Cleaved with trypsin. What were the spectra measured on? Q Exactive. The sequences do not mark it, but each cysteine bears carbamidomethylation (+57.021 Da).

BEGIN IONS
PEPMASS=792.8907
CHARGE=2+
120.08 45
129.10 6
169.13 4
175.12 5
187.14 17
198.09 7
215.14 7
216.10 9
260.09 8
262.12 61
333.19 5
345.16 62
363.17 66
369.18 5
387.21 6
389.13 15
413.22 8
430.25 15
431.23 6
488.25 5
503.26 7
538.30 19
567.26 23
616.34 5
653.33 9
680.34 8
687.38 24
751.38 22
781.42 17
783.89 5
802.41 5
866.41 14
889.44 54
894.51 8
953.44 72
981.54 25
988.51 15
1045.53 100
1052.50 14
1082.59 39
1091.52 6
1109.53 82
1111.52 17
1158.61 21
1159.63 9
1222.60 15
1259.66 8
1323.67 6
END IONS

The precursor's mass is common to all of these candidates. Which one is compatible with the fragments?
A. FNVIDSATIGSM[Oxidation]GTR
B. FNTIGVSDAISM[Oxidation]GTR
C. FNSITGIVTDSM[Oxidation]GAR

Chosen: B (FNTIGVSDAISM[Oxidation]GTR).

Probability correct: 0.99
Fragment ions: 175.12 -> y1 +R; 333.19 -> y3 +GT; 567.26 -> y5 +SM[Oxidation]; 680.34 -> y6 +I; 751.38 -> y7 +A; 866.41 -> y8 +D; 953.44 -> y9 +S; 1052.50 -> y10 +V; 1109.53 -> y11 +G; 1222.60 -> y12 +I; 1323.67 -> y13 +T; 262.12 -> b2 +FN; 363.17 -> b3 +T; 503.26 -> y5-CH4SO; 616.34 -> y6-CH4SO; 687.38 -> y7-CH4SO; 802.41 -> y8-CH4SO; 889.44 -> y9-CH4SO; 988.51 -> y10-CH4SO; 1045.53 -> y11-CH4SO; 1091.52 -> y11-H2O; 1158.61 -> y12-CH4SO; 1259.66 -> y13-CH4SO; 653.33 -> y13-H2O^2; 345.16 -> b3-H2O; 783.89 -> precursor-H2O^2; 187.14 -> TI-CO internal; 198.09 -> NT-H2O internal; 215.14 -> TI internal; 216.10 -> NT internal; 120.08 -> Imm-F